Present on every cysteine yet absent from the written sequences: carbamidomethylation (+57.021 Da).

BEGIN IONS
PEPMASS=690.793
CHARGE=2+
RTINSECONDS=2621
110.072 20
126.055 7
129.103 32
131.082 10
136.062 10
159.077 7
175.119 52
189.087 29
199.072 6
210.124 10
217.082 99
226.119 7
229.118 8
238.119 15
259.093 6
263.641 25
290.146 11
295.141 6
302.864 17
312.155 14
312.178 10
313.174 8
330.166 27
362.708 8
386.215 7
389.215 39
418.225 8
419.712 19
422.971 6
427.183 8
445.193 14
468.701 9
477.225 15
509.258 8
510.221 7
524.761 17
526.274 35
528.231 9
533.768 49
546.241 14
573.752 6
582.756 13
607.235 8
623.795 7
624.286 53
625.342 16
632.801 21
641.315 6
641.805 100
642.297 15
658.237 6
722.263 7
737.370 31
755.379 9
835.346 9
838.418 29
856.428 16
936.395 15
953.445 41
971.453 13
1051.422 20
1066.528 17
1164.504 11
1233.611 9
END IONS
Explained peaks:
| m/z | ion |
|---|---|
| 175.119 | y1 |
| 312.178 | y2 |
| 607.235 | y4 |
| 722.263 | y5 |
| 835.346 | y6 |
| 936.395 | y7 |
| 468.701 | y7²⁺ |
| 1051.422 | y8 |
| 1164.504 | y9 |
| 582.756 | y9²⁺ |
| 217.082 | b2 |
| 330.166 | b3 |
| 445.193 | b4 |
| 546.241 | b5 |
| 509.258 | y4-H3PO4 |
| 624.286 | y5-H3PO4 |
| 737.370 | y6-H3PO4 |
| 838.418 | y7-H3PO4 |
| 419.712 | y7-H3PO4²⁺ |
| 953.445 | y8-H3PO4 |
| 477.225 | y8-H3PO4²⁺ |
| 1066.528 | y9-H3PO4 |
| 533.768 | y9-H3PO4²⁺ |
| 573.752 | y9-H2O²⁺ |
| 199.072 | b2-H2O |
| 312.155 | b3-H2O |
| 427.183 | b4-H2O |
| 528.231 | b5-H2O |
| 641.315 | b6-H2O |
| 189.087 | a2 |
| 641.805 | precursor-H3PO4²⁺ |
| 229.118 | internal-LD |
| 110.072 | H immonium |
Top candidate: SELDTIDS(+79.97)QHR
Estimated probability: 99%
Alternatives: none
Mods: phosphorylation on S8
Elemental formula: C52H86N17O25P
Monoisotopic mass: 1379.5718 Da
Bonds covered: 8 of 10
From protein: Excitatory amino acid transporter 2 (SLC1A2, P43004)
Protein's organism: Homo sapiens
Neutral mass: 1379.571 Da

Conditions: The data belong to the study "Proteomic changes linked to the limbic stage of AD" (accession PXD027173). This one is from Homo sapiens. Conditions of this sample: material: brain tissue, entorhinal cortex; clinical group: Alzheimer's disease (Braak stage III-IV); extract: Fe(III)-IMAC phosphopeptide enrichment. Protein cleavage by trypsin. Instrument = Q Exactive HF; fragmentation = HCD.